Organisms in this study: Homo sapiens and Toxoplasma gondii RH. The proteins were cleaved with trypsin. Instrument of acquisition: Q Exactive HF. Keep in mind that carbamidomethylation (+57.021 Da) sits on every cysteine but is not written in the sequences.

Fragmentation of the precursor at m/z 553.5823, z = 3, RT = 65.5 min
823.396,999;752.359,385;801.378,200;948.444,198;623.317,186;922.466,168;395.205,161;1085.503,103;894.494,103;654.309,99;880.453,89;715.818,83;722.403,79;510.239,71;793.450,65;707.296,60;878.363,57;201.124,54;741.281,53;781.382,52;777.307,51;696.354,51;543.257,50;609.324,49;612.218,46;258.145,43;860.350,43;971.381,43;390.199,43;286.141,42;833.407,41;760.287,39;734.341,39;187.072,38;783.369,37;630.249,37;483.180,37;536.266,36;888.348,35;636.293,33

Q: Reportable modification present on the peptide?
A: No, there is none to report.

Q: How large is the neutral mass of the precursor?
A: 1657.725 Da, obtained as 3 × (m/z − 1.00728).

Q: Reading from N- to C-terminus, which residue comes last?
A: Lysine, symbol K.

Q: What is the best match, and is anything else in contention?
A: VECANHFFTYNEK
Estimated probability: 99%

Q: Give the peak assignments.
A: 201.124 a2; 258.145 y2-H2O; 390.199 y3; 483.180 CANH internal; 543.257 y8 2+; 636.293 y5-H2O; 654.309 y5; 707.296 y11-NH3 2+; 715.818 y11 2+; 783.369 y6-H2O; 801.378 y6; 948.444 y7; 1085.503 y8